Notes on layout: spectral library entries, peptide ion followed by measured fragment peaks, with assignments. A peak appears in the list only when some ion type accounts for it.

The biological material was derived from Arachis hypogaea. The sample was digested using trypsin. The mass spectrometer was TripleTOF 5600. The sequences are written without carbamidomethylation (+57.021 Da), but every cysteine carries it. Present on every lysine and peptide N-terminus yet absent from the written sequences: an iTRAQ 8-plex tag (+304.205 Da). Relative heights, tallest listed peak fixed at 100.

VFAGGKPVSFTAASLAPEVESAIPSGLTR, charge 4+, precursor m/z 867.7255
<pre>
305.208(17) [intact tag]
404.275(36) [b1]
533.309(8) [y5]
551.353(22) [b2]
630.360(100) [y6]
633.389(9) [b7²⁺]
682.933(14) [b8²⁺]
717.428(7) [b9-H2O²⁺]
743.432(17) [y7]
814.493(15) [y8]
886.011(11) [b12²⁺]
901.502(16) [y9]
956.036(8) [b14-H2O²⁺]
956.559(24) [b14-NH3²⁺]
965.052(10) [b14²⁺]
1057.097(9) [b16²⁺]
1129.605(9) [y11]
1168.707(38) [b6]
1355.701(10) [y13]
1451.876(11) [b9]
1681.977(12) [b11-H2O]
1699.990(10) [b11]
</pre>
Assignment confidence: secure, 99%

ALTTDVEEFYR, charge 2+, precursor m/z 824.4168
<pre>
136.074(2) [immonium Y]
175.116(4) [y1]
305.216(3) [intact tag]
338.188(1) [y2]
348.254(2) [a1]
376.248(19) [b1]
406.162(2) [EEF internal]
461.345(1) [a2]
468.221(2) [y3-NH3]
485.252(5) [y3]
489.342(5) [b2]
590.389(2) [b3]
614.300(3) [y4]
743.341(2) [y5]
806.457(3) [b5]
842.397(6) [y6]
957.432(1) [y7]
1034.580(1) [b7]
1058.470(4) [y8]
1159.528(1) [y9]
1272.628(3) [y10]
1310.684(2) [b9]
1647.853(100) [p]
</pre>
Assignment confidence: secure, 99%

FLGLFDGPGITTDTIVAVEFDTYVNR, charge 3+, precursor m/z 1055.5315
<pre>
272.130(21) [y2-NH3]
289.165(23) [y2]
327.132(17) [DGPG internal]
376.185(20) [LFD internal]
388.230(29) [y3]
452.281(93) [b1]
551.299(38) [y4]
565.354(36) [b2]
622.380(51) [b3]
635.324(15) [y5-NH3]
652.343(100) [y5]
707.480(24) [a4]
735.477(100) [b4]
767.360(32) [y6]
882.547(43) [b5]
914.431(35) [y7]
997.570(60) [b6]
1025.467(22) [y8-H2O]
1043.486(67) [y8]
1142.551(62) [y9]
1151.634(17) [b8]
1190.662(30) [b9-H2O]
1208.680(55) [b9]
1213.589(28) [y10]
1312.678(97) [y11]
1321.738(43) [b10]
1422.779(24) [b11]
</pre>
Assignment confidence: secure, 99%